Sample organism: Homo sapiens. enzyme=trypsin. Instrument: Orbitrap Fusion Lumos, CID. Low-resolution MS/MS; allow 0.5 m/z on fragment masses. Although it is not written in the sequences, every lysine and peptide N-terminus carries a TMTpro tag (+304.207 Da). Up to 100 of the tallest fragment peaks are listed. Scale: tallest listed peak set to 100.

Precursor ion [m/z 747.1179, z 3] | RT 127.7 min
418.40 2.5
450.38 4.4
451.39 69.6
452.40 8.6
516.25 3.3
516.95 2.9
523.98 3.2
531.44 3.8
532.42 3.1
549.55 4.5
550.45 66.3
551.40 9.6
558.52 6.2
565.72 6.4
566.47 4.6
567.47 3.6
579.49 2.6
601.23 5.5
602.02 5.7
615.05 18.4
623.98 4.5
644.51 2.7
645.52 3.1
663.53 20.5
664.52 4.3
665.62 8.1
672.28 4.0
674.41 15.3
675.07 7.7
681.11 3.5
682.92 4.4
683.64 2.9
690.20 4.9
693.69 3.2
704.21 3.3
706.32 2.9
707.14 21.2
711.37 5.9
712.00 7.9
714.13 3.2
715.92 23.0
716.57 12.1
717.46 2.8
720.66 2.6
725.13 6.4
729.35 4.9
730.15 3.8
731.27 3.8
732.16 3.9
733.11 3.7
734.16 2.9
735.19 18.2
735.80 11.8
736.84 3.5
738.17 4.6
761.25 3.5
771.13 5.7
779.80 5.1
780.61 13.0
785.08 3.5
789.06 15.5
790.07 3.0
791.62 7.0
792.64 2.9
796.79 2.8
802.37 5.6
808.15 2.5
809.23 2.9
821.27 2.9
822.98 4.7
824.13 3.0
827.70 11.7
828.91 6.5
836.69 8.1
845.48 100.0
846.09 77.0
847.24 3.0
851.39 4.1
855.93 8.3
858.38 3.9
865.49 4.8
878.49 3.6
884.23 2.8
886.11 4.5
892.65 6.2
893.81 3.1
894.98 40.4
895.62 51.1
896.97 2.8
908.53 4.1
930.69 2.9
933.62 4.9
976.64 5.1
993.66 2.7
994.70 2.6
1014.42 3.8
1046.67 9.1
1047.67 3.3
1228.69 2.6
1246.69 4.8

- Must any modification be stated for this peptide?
  None.

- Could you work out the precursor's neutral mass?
  (m/z − 1.00728) × 3 = 2238.332 Da.

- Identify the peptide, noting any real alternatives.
  1. IESEGLLSLTTQLVK [near certain, 99%]

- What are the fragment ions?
  b1: 418.40
y1: 451.39
y1 isotope: 452.40
y2: 550.45
y2 isotope: 551.40
b9-H2O 2+: 615.05
y3: 663.53
y3 isotope: 664.52
b10-H2O 2+: 665.62
b10 2+: 674.41
b11-H2O 2+: 715.92
b12 2+: 789.06
y4: 791.62
y4 isotope: 792.64
b13-H2O 2+: 836.69
b13 2+: 845.48
y5: 892.65
y5 isotope: 893.81
b14 2+: 894.98
b6: 933.62
y6: 993.66
b7: 1046.67
b7 isotope: 1047.67
b9: 1246.69

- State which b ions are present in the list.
  b1, b6, b7, b9, b10, b12, b13 and b14.

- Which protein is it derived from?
  Small ribosomal subunit protein mS27 (MRPS27, Q92552), residues 347 to 361.

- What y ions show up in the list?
  y1, y2, y3, y4, y5 and y6.

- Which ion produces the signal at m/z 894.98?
  The identity of the m/z 894.98 peak is b14 2+: the first 14 residues (IESEGLLSLTTQLV), charge 2+.